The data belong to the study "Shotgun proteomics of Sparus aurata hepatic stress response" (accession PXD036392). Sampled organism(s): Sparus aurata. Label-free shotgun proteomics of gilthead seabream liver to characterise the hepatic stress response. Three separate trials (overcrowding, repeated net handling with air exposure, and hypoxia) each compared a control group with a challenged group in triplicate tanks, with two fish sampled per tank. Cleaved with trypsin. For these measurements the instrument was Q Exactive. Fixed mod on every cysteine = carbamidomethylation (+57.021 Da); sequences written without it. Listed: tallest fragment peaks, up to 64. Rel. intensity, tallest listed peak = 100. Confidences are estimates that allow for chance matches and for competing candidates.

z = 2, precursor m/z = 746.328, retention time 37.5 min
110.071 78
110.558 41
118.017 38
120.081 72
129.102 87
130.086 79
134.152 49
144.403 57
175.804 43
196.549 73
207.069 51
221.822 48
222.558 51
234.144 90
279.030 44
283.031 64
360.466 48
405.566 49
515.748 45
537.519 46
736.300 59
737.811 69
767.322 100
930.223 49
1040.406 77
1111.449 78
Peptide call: [Gln->pyro-Glu]-QYAGQDHEQAFSK
Conf.: 90%
Modifications: cyclisation to pyroglutamate on the N-terminus; Theoretical neutral mass: 1490.6426 Da; Bond coverage: 3 of 12; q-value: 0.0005; Neutral mass: 1490.641 Da
Fragment assignments: y2 = 234.14 | b9 = 1040.41 | b10 = 1111.45 | y1-H2O = 129.10 | y1-NH3 = 130.09 | parent-NH3^2 = 737.81 | Imm-H = 110.07 | Imm-F = 120.08